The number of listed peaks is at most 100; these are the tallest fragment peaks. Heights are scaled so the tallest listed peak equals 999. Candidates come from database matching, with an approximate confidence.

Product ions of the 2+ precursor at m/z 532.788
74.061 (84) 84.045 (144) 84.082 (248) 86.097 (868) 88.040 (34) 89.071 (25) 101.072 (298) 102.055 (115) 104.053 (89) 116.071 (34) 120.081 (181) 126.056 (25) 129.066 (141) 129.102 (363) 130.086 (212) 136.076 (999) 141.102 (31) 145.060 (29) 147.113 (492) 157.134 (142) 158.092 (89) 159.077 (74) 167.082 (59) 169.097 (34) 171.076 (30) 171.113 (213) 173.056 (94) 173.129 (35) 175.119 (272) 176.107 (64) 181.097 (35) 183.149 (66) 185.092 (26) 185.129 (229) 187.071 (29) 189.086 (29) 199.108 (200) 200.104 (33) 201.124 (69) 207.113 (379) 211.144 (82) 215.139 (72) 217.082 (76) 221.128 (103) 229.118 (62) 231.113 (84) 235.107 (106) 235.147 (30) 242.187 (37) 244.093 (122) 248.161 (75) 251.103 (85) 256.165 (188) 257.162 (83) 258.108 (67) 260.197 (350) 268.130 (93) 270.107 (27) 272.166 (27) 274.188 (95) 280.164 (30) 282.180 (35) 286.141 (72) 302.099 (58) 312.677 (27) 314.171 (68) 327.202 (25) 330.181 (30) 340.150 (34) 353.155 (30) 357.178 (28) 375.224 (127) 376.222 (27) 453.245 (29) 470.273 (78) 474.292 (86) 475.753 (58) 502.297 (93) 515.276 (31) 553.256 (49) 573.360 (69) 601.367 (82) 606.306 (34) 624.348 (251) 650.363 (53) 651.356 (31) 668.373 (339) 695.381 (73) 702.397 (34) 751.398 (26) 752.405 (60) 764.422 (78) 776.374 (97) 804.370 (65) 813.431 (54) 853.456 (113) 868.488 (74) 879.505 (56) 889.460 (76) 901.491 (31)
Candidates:
  YAQEVVDLK	0.99
Mods: none
Share of listed intensity explained: 46%
Protein's organism: Felis catus
Neutral mass: 1063.561 Da
Order not shown by the fragments: none
Annotation: {"imm(E-H2O)": 84.045, "imm(K-NH3)": 84.082, "imm(L/I)": 86.097, "imm(D)": 88.040, "imm(Q)": 101.072, "imm(E)": 102.055, "y1-H2O": 129.102, "y1-NH3": 130.086, "imm(Y)": 136.076, "y1": 147.113, "a2": 207.113, "b2": 235.107, "y2-H2O": 242.187, "y2": 260.197, "int(VVD)": 314.171, "int(QEV)": 357.178, "y3": 375.224, "y4": 474.292, "y5": 573.360, "y6": 702.397, "y7-NH3": 813.431, "y8": 901.491}
Probably co-isolated: ALALAPGPPTR (2+), giving y1 175.119, b2 185.129, b3 256.165, y4 470.273, y6 624.348, y7 695.381, y9 879.505

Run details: Sampled organism(s): Felis catus. Recorded for this sample: material: brain tissue; health: healthy. The proteins had been digested by trypsin. Tandem mass spectra were obtained on Q Exactive HF by means of HCD fragmentation.